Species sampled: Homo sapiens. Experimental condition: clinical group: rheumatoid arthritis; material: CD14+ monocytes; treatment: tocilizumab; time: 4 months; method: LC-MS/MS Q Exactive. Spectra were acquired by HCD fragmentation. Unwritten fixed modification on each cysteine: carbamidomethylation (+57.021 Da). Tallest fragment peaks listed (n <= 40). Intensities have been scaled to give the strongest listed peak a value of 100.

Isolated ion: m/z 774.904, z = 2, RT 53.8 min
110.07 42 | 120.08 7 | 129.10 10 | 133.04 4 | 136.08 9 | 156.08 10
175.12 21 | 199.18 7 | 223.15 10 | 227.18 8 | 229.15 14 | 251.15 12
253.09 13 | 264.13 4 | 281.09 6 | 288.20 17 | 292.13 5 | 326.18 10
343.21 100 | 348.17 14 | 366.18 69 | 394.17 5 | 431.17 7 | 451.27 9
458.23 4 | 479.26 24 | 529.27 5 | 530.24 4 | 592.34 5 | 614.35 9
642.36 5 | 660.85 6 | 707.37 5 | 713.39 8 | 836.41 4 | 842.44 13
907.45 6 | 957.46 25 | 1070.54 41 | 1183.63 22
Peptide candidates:
1) IDHLLDEALADPAR 0.99
Chemical formula: C67H109N19O23; Intensity explained: 82%; Bond coverage: 11 of 13; From protein: Xaa-Pro dipeptidase (PEPD, P12955); Protein positions: 418-431; Species: Homo sapiens; Neutral mass: 1547.793 Da
Peak annotations: 110.07 (Imm-H); 175.12 (y1); 199.18 (LL-CO internal); 223.15 (HL-CO internal); 227.18 (LL internal); 251.15 (HL internal); 253.09 (DH internal); 326.18 (y3-NH3); 343.21 (y3); 348.17 (b3-H2O); 366.18 (b3); 451.27 (a4); 458.23 (y4); 479.26 (b4); 529.27 (y5); 592.34 (b5); 642.36 (y6); 660.85 (y12++); 707.37 (b6); 713.39 (y7); 836.41 (b7); 842.44 (y8); 907.45 (b8); 957.46 (y9); 1070.54 (y10); 1183.63 (y11)